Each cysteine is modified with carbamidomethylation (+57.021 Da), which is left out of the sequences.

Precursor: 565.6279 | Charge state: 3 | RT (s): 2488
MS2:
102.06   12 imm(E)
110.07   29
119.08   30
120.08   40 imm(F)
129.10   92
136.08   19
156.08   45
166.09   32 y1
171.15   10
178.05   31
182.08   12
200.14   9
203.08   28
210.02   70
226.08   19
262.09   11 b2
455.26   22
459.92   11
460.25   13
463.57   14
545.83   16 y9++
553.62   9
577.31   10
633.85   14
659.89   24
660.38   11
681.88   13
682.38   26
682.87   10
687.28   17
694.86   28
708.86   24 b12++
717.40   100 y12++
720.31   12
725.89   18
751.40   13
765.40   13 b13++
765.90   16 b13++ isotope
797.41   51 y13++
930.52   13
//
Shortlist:
1. TCDVEKRSRGQVLF [0.90]
Formula: C71H119N23O23S
Cleavages seen: 5 of 13
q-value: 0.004
Protein: Band 4.1-like protein 3 (EPB41L3, Q9Y2J2)
Location: 123-136
Observed mass: 1693.862 Da

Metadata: The sample comes from Homo sapiens. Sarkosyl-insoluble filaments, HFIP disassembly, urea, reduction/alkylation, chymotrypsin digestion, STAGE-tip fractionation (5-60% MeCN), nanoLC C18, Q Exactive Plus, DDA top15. Experimental condition: material: prefrontal cortex, sarkosyl-insoluble filament extract; clinical group: FTLD-TDP type C; extract: sarkosyl-insoluble, chymotrypsin digest; fraction: 2. Enzyme: chymotrypsin. Fragment spectra were generated by HCD and measured on Q Exactive Plus.